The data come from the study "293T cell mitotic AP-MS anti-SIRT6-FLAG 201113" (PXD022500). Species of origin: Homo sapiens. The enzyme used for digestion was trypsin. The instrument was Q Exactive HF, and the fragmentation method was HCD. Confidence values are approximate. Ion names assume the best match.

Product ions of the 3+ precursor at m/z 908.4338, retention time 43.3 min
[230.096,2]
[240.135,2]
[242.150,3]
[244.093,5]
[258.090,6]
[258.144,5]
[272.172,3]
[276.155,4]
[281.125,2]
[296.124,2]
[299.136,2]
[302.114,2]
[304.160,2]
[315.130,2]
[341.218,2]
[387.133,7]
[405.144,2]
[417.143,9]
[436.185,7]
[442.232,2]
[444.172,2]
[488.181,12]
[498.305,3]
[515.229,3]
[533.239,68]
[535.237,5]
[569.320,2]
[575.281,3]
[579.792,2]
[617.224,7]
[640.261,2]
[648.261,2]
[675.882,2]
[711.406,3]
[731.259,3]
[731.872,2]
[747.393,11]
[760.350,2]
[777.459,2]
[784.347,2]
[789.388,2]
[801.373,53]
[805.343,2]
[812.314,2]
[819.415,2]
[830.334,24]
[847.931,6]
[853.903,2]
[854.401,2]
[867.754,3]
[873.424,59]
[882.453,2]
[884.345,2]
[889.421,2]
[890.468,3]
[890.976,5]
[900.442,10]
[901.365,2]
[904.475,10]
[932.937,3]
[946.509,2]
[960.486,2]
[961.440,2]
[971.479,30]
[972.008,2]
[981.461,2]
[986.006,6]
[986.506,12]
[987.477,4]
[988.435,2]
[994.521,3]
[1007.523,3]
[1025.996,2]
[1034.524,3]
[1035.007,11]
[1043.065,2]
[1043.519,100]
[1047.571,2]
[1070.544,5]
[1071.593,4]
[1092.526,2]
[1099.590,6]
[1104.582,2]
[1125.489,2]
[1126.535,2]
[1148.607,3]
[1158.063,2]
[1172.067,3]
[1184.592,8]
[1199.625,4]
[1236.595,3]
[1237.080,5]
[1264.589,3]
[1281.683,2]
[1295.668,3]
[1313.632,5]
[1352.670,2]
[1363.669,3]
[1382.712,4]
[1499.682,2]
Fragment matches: 276.155 y2+ +EK; 436.185 y3+ +C(cam); 533.239 y4+ +P; 648.261 y5+ +D; 1125.489 y10+; 498.305 b4+; 986.506 b9+; 1099.590 b10+ +I; 900.442 b17++; 258.144 y2-H2O+; 515.229 y4-H2O+; 819.415 b15-H2O++; 1071.593 a10+
Best hit: RVLEC(cam)LASGIVM(cam)PDGSGIYDPC(cam)EK
Match confidence: very low
Not ruled out: (cam)-RVLEC(cam)LASGIVMPDGSGIYDPC(cam)EK, very low